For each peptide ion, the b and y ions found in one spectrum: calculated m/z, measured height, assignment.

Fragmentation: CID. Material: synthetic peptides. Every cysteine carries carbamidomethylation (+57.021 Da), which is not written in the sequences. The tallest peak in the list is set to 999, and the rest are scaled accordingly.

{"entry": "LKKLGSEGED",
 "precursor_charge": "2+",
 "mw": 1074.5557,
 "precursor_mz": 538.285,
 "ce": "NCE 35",
 "peaks": [[242.186, 200, "b2"], [263.087, 20, "y2"], [270.697, 20, "b5²⁺"], [320.109, 40, "y3"], [370.281, 80, "b3"], [378.734, 30, "b7²⁺"], [407.245, 30, "b8²⁺"], [449.151, 80, "y4"], [471.766, 470, "b9²⁺"], [481.743, 460, "y9²⁺"], [483.365, 220, "b4"], [593.205, 140, "y6"], [627.419, 70, "b6"], [706.289, 250, "y7"], [756.461, 170, "b7"], [813.483, 60, "b8"], [834.384, 999, "y8"], [942.525, 50, "b9"], [962.479, 50, "y9"]]}

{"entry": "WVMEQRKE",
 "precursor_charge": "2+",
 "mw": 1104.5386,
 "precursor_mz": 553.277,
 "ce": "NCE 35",
 "peaks": [[276.155, 31, "y2"], [286.155, 323, "b2"], [410.703, 538, "y6²⁺"], [415.703, 46, "b6²⁺"], [417.195, 92, "b3"], [432.257, 46, "y3"], [460.237, 215, "y7²⁺"], [479.750, 200, "b7²⁺"], [546.238, 77, "b4"], [560.315, 154, "y4"], [674.297, 92, "b5"], [689.358, 307, "y5"], [820.398, 999, "y6"], [830.398, 46, "b6"], [919.467, 46, "y7"], [958.493, 31, "b7"]]}

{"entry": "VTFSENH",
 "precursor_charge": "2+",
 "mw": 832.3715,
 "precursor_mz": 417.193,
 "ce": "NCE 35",
 "peaks": [[201.123, 370, "b2"], [270.120, 20, "y2"], [317.135, 100, "y5²⁺"], [348.192, 10, "b3"], [367.659, 60, "y6²⁺"], [399.162, 80, "y3"], [435.224, 20, "b4"], [486.194, 160, "y4"], [633.263, 999, "y5"], [734.310, 80, "y6"]]}

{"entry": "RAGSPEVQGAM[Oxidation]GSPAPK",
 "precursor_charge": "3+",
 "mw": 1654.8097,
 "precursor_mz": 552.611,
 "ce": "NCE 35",
 "peaks": [[228.146, 30, "b2"], [244.166, 270, "y2"], [299.651, 20, "b6²⁺"], [315.203, 20, "y3"], [349.185, 170, "b7²⁺"], [352.176, 70, "y7²⁺"], [372.199, 30, "b4"], [387.694, 70, "y8²⁺"], [412.255, 270, "y4"], [413.214, 220, "b8²⁺"], [416.205, 220, "y9²⁺"], [441.725, 170, "b9²⁺"], [477.244, 230, "b10²⁺"], [480.234, 280, "y10²⁺"], [499.287, 90, "y5"], [529.769, 100, "y11²⁺"], [556.309, 10, "y6"], [579.272, 100, "b12²⁺"], [598.294, 260, "b6"], [622.788, 270, "b13²⁺"], [642.816, 20, "y13²⁺"], [671.314, 40, "b14²⁺"], [697.363, 270, "b7"], [703.344, 230, "y7"], [706.833, 999, "b15²⁺"], [755.359, 40, "b16²⁺"], [774.381, 70, "y8"], [825.421, 130, "b8"], [831.403, 290, "y9"], [882.443, 30, "b9"], [953.480, 20, "b10"], [959.461, 70, "y10"]]}

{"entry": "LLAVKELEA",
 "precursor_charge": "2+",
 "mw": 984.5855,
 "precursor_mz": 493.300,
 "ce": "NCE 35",
 "peaks": [[219.098, 40, "y2"], [227.175, 280, "b2"], [298.213, 90, "b3"], [380.216, 20, "y7²⁺"], [384.255, 10, "b7²⁺"], [397.281, 90, "b4"], [436.758, 160, "y8²⁺"], [448.776, 370, "b8²⁺"], [461.224, 120, "y4"], [525.376, 10, "b5"], [589.319, 150, "y5"], [654.419, 20, "b6"], [688.388, 150, "y6"], [759.425, 999, "y7"], [767.503, 120, "b7"], [872.509, 40, "y8"], [896.545, 100, "b8"]]}

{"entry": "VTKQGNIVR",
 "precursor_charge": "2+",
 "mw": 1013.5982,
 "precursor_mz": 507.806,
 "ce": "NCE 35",
 "peaks": [[175.119, 148, "y1"], [201.123, 62, "b2"], [229.142, 37, "b4²⁺"], [274.187, 62, "y2"], [279.672, 25, "y5²⁺"], [314.674, 37, "b6²⁺"], [329.218, 99, "b3"], [343.701, 62, "y6²⁺"], [371.216, 12, "b7²⁺"], [387.271, 49, "y3"], [407.748, 999, "y7²⁺"], [420.751, 37, "b8²⁺"], [457.277, 654, "b4"], [458.272, 407, "y8²⁺"], [501.314, 111, "y4"], [558.336, 444, "y5"], [628.341, 37, "b6"], [686.394, 691, "y6"], [741.425, 37, "b7"], [814.489, 173, "y7"], [840.494, 86, "b8"], [915.537, 12, "y8"]]}

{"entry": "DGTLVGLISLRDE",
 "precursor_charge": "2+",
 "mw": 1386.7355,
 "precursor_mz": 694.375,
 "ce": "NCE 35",
 "peaks": [[263.087, 130, "y2"], [274.103, 50, "b3"], [366.698, 110, "y6²⁺"], [387.187, 100, "b4"], [419.188, 330, "y3"], [423.240, 40, "y7²⁺"], [451.751, 20, "y8²⁺"], [486.256, 280, "b5"], [501.285, 40, "y9²⁺"], [532.273, 320, "y4"], [543.277, 110, "b6"], [557.827, 110, "y10²⁺"], [563.335, 519, "b11²⁺"], [608.351, 70, "y11²⁺"], [619.305, 929, "y5"], [620.848, 260, "b12²⁺"], [636.862, 150, "y12²⁺"], [656.361, 390, "b7"], [732.389, 470, "y6"], [769.445, 410, "b8"], [845.473, 160, "y7"], [856.477, 180, "b9"], [902.494, 999, "y8"], [969.562, 60, "b10"], [1001.563, 220, "y9"], [1114.647, 30, "y10"], [1125.663, 430, "b11"], [1240.690, 30, "b12"]]}

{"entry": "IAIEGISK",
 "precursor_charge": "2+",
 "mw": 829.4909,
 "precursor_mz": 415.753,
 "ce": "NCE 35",
 "peaks": [[185.128, 310, "b2"], [234.145, 20, "y2"], [298.213, 40, "b3"], [323.692, 80, "y6²⁺"], [359.211, 10, "y7²⁺"], [404.250, 80, "y4"], [427.255, 30, "b4"], [533.293, 160, "y5"], [597.361, 20, "b6"], [646.377, 999, "y6"], [717.414, 200, "y7"]]}